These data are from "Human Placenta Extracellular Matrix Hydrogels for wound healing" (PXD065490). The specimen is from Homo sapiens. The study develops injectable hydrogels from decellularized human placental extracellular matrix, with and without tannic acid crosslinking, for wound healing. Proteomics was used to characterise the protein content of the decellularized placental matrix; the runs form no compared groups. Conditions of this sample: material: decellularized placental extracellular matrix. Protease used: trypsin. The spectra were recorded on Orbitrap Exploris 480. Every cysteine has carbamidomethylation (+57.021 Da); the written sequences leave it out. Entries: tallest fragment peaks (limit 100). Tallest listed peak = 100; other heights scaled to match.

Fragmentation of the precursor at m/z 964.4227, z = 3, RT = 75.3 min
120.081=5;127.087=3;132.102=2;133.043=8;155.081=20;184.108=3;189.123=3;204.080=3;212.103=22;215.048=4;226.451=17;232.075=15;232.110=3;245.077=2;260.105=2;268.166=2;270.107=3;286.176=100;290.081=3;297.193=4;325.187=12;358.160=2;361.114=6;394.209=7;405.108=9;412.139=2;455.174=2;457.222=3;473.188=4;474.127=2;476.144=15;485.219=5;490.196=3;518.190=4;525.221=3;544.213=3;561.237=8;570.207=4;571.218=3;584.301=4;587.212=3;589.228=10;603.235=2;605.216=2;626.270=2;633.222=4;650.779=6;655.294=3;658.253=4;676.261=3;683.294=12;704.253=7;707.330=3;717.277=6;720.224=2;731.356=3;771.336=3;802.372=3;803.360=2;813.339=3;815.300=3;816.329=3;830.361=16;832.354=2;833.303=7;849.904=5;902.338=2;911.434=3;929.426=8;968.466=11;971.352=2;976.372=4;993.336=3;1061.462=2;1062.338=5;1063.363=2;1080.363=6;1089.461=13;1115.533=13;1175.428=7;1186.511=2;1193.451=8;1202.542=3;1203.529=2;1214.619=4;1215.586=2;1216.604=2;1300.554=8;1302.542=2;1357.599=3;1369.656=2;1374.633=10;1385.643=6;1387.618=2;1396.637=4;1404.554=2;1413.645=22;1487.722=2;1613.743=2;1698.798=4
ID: ACEDIDECSLPNICVFGTCHNLPGL, 99%
Bonds covered: 18 of 24; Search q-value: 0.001; Protein: Fibrillin-1 (FBN1, P35555); Residues: 1443-1467; Species: Homo sapiens; Residues the ladder does not order: A1-C2, P11-N12, T18-L22
Annotation: {"120.08": "imm. F", "127.09": "internal PG-CO", "132.10": "y1", "133.04": "imm. C(cam)", "155.08": "internal PG", "184.11": "internal PN-CO", "189.12": "y2", "204.08": "a2", "212.10": "internal PN", "232.08": "b2", "232.11": "internal CV-CO", "245.08": "internal ED", "260.11": "internal CV", "268.17": "y3-H2O", "286.18": "y3", "290.08": "internal CE", "325.19": "internal LPN", "358.16": "internal EDI", "361.11": "b3", "405.11": "internal CED", "412.14": "internal CHN", "473.19": "internal EDID", "476.14": "b4", "485.22": "internal PNIC", "490.20": "internal ECSL", "518.19": "internal CEDI", "525.22": "internal CHNL", "561.24": "a5", "571.22": "b5-H2O", "589.23": "b5", "676.26": "a6", "704.25": "b6", "731.36": "internal PNICVF", "815.30": "b7-H2O", "833.30": "b7", "849.90": "y15++", "911.43": "y8", "968.47": "y9", "993.34": "b8", "1062.34": "b9-H2O", "1080.36": "b9", "1115.53": "y10", "1175.43": "b10-H2O", "1193.45": "b10", "1214.62": "y11", "1357.60": "y12-NH3", "1374.63": "y12", "1404.55": "b12", "1487.72": "y13", "1698.80": "y15"}